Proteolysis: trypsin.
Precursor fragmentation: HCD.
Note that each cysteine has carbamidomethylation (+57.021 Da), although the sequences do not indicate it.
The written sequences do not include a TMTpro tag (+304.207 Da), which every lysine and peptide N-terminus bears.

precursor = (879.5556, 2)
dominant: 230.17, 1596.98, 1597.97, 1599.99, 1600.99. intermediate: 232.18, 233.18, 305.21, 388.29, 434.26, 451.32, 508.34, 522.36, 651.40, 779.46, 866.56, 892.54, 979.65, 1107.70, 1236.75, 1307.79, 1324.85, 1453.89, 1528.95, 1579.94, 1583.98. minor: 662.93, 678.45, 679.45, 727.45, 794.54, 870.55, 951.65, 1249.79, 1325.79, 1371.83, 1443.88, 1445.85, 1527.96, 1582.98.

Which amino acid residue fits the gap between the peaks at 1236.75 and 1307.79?
It works out to 71.04, which fits alanine (A) (residue mass 71.04).

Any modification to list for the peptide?
None.

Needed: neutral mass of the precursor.
1757.097 Da, i.e. (m/z − 1.00728) × 2.

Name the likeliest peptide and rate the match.
1. EKIQEAK (prob. 0.99)

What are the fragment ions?
y1 at 451.32; y2 at 522.36; y3 at 651.40; y4 at 779.46; y5 at 892.54; y6 at 1324.85; y6^2 at 662.93; b1 at 434.26; b2 at 866.56; b3 at 979.65; b4 at 1107.70; b5 at 1236.75; b6 at 1307.79; a3 at 951.65; precursor-18^2 at 870.55; cleaved tag at 305.21

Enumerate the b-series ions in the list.
b1, b2, b3, b4, b5 and b6.

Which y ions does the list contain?
y1, y2, y3, y4, y5 and y6.

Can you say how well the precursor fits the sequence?
Expected m/z 879.5507; deviation +5.6 ppm.